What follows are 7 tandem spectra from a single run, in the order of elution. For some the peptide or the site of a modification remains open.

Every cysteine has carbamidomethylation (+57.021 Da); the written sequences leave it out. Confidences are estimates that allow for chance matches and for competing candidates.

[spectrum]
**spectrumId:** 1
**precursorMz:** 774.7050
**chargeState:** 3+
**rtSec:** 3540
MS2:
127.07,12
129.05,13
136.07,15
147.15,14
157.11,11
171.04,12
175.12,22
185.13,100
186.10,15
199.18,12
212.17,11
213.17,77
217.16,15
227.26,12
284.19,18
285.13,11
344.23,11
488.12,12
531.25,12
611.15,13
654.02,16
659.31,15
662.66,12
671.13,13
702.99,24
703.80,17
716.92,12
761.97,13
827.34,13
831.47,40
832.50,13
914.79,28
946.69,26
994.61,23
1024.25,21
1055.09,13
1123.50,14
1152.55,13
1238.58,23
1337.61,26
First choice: VIAFGAEDDPSKFNMAHM(ox)GLR
How sure: moderate, 65%
Also possible: VIAFGAEDDPSKFNM(ox)AHMGLR (very weak, 25%)
Identified fragments for the leading candidate: 157.11 is y1-H2O; 175.12 is y1; 185.13 is a2; 213.17 is b2; 284.19 is b3; 488.12 is b5; 531.25 is a6; 611.15 is y10^2 or b17^3; 702.99 is y12^2; 716.92 is b20^3; 831.47 is y7; 832.50 is y7 M+1; 946.69 is y17^2

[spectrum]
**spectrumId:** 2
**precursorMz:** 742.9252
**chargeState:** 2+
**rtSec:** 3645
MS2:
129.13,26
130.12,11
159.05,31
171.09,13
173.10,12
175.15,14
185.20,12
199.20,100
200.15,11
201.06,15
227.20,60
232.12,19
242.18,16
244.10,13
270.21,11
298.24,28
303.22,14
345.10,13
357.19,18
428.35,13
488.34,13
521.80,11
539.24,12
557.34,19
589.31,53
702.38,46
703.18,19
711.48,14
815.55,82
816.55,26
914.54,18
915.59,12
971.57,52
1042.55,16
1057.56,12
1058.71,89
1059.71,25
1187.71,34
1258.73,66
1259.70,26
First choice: LIAESGVLITNAAGR
How sure: very strong, 99%
Also possible: none close
Identified fragments: 175.15 is y1; 199.20 is a2; 227.20 is b2; 232.12 is y2; 270.21 is a3; 298.24 is b3; 303.22 is y3; 357.19 is y4-NH3; 488.34 is y5; 589.31 is y6; 702.38 is y7; 815.55 is y8; 816.55 is y8 M+1; 914.54 is y9; 915.59 is y9 M+1; 971.57 is y10; 1058.71 is y11; 1059.71 is y11 M+1; 1187.71 is y12; 1258.73 is y13; 1259.70 is y13 M+1

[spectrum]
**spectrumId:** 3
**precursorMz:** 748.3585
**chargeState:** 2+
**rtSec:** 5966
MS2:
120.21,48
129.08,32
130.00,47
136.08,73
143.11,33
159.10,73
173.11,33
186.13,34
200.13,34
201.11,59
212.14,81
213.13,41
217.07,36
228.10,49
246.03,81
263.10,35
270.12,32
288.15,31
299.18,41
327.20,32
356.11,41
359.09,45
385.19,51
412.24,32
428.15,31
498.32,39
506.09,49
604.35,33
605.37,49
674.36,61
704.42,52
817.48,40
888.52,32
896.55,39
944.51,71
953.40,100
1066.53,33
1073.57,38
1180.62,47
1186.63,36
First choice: FDSVDDLVVAMER
How sure: strong, 90%
Also possible: none close
Identified fragments: 263.10 is b2; 506.09 is y4; 605.37 is y5; 704.42 is y6; 817.48 is y7

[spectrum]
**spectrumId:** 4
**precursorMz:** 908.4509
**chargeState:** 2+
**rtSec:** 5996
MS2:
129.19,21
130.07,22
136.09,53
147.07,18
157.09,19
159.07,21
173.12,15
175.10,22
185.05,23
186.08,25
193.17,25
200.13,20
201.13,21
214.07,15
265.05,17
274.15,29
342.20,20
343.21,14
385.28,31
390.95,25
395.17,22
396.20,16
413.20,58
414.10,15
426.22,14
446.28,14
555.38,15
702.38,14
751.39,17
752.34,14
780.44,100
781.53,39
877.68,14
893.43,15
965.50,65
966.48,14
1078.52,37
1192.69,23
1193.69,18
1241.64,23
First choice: TGDLGMYLGGELYITGR
How sure: strong, 90%
Also possible: none close
Identified fragments: 136.09 is imm. Y; 157.09 is y1-H2O; 159.07 is b2; 175.10 is y1; 214.07 is y2-H2O; 274.15 is b3; 426.22 is b5-H2O; 446.28 is y4; 965.50 is y9; 966.48 is y9 M+1; 1078.52 is y10; 1241.64 is y11

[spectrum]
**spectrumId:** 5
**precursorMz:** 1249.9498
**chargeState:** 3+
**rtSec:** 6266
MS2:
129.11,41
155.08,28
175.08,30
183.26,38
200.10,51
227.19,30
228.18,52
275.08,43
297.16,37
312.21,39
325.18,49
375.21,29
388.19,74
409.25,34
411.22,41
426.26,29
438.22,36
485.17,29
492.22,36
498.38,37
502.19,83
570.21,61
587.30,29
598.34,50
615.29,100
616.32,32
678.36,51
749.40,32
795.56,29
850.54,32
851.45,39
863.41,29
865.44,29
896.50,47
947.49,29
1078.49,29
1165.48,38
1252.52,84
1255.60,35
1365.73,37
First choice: GNPINTVGELPAVGSSAPGFTLTGTDLGEVTNDQFSGK
How sure: weak, 60%
Also possible: none close
Identified fragments: 129.11 is y1-H2O; 155.08 is b2-NH3; 438.22 is y4; 498.38 is y9^2 or b10^2; 678.36 is b7-H2O; 795.56 is y7; 865.44 is b9-NH3; 896.50 is y8

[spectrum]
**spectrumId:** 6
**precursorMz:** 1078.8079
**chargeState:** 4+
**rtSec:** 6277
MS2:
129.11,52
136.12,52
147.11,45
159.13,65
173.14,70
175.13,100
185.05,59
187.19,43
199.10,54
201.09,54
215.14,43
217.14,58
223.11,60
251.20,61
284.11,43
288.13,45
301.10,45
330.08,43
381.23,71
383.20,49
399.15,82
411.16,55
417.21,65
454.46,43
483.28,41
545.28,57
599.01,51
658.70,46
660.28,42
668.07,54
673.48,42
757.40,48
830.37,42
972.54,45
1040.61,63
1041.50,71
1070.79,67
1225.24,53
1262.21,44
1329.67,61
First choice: RYHATGELLSDETIEELRGYDAILLGAIGDPSVPSGVLER
How sure: weak, 60%
Also possible: none close
Identified fragments: 129.11 is a1; 136.12 is imm. Y; 175.13 is y1; 417.21 is y3; 660.28 is y6; 757.40 is y7; 1040.61 is y10; 1041.50 is b9; 1225.24 is b21^2

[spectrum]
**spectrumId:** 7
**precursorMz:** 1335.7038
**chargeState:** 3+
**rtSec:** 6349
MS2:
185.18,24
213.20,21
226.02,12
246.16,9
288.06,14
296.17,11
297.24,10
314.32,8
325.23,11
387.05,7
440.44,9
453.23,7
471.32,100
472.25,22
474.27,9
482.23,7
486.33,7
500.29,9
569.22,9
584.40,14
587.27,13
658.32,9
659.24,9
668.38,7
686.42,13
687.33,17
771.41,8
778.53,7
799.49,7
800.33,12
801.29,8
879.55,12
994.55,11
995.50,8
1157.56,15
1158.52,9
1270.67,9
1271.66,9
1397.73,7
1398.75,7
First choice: LVTADWLASNLGRPGLAIVESDEDVLLYDTGHIPGAVK
How sure: strong, 90%
Also possible: none close
Identified fragments: 185.18 is a2; 213.20 is b2; 246.16 is y2; 296.17 is b3-H2O; 314.32 is b3; 440.44 is y9^2; 453.23 is y5-H2O; 471.32 is y5; 472.25 is y5 M+1; 482.23 is b5-H2O; 500.29 is b5; 584.40 is y6; 668.38 is b6-H2O; 686.42 is b6; 778.53 is y8; 799.49 is b7; 879.55 is y9; 994.55 is y10; 995.50 is y10 M+1; 1157.56 is y11; 1158.52 is y11 M+1; 1270.67 is y12; 1271.66 is y12 M+1; 1397.73 is b13; 1398.75 is b13 M+1

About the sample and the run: organism=Mycolicibacterium smegmatis. Whole-cell proteomics of Mycobacterium smegmatis wild type and a nagA deletion mutant grown in 7H9 medium to mid-exponential phase. The study asks how loss of the GlcNAc-6-P deacetylase NagA changes cell wall related protein abundance. The sample: material: whole cells; medium: Middlebrook 7H9; time: mid-exponential phase (OD600 0.8); genotype: nagA deletion mutant. Enzyme: trypsin. Recorded on Orbitrap Fusion. MS2 resolution: low (0.5 m/z tolerance).